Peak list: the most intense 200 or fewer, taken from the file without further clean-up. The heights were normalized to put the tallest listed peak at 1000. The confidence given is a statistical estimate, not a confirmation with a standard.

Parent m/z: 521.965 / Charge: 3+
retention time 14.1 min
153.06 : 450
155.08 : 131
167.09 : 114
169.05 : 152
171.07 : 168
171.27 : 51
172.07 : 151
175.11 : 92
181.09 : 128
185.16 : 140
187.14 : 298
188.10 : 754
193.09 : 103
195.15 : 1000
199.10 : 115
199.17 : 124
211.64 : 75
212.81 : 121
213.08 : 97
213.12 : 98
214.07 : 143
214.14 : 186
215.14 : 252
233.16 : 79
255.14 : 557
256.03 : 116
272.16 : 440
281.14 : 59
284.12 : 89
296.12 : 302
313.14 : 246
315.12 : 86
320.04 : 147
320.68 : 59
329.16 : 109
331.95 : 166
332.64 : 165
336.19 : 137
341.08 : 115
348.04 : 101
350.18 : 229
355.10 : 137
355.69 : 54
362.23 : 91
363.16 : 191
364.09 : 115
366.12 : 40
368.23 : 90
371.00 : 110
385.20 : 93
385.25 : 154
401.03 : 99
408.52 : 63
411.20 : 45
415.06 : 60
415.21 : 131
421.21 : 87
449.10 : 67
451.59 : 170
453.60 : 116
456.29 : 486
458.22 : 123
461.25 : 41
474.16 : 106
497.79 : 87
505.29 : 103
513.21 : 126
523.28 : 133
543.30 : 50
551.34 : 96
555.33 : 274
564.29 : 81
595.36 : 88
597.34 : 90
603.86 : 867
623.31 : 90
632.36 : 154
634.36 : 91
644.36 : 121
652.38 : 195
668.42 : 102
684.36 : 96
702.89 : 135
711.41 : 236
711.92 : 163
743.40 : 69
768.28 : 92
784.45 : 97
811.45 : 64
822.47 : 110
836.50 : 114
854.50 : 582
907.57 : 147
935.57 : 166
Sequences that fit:
1) AANTPVRPTTVALPR, probability 0.99
Calculated monoisotopic mass: 1562.8893 Da; Backbone bonds with an ion: 8 of 14; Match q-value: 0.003; Observed mass: 1562.873 Da; Residues whose order the peaks leave open: N3-T4, V6-R7, P8-V11
Fragment annotation: y1 175.11 | y2 272.16 | y3 385.25 | y4 456.29 | y8 854.50 | y10 2+ 555.33 | y11 2+ 603.86 | y13 2+ 711.41 | b7 2+ 355.69 | y2-NH3 255.14 | y3-NH3 368.23 | y8-H2O 836.50 | y11-NH3 2+ 595.36 | y13-NH3 2+ 702.89 | int(NTP) 313.14 | int(PVRPTT) 652.38 | y13 2+ isotope 711.92

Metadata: Sampled organism(s): Gallus gallus. Recorded for this sample: strain: Hy-line Brown; material: serum; heat stress: chronic cyclic 27-35 °C; method: nanoLC-MS/MS Q-TOF positive mode. The proteins were cleaved with trypsin.